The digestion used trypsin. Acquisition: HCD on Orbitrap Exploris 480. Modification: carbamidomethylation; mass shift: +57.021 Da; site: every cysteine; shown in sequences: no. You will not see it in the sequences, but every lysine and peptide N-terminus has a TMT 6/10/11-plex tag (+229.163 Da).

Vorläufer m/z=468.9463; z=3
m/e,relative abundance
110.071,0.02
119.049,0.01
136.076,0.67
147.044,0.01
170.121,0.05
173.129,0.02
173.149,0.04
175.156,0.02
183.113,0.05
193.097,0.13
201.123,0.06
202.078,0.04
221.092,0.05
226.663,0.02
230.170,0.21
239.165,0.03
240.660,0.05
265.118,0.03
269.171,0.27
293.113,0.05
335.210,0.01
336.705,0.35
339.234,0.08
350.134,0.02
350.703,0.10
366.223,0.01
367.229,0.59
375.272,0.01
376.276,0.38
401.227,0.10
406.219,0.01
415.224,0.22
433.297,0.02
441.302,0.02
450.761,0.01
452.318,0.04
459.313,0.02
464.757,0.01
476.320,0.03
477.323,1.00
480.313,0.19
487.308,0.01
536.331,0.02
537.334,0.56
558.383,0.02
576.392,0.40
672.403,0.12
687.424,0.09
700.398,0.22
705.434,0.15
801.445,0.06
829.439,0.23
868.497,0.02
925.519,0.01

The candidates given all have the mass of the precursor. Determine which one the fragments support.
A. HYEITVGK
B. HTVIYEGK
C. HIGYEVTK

Option: C; peptide: HIGYEVTK.

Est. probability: 99%
Annotation:
477.32: y2
136.08: Y immonium
367.23: b1
537.33: b3
576.39: y3
376.28: y1
269.17: b3^2
829.44: b5
700.40: b4
415.22: b5^2
230.17: tag ion
480.31: b2
705.43: y4
193.10: internal-GY-28
672.40: a4
350.70: b4^2
687.42: y4-18
339.23: a1
801.45: a5
201.12: internal-VT
183.11: internal-VT-18
293.11: internal-YE
221.09: internal-GY
240.66: b2^2
452.32: a2
265.12: internal-YE-28
239.17: y2^2
459.31: y2-18
868.50: y5
558.38: y3-18
350.13: internal-GYE
173.13: internal-VT-28
110.07: H immonium
925.52: y6
406.22: b5-18^2
464.76: b6^2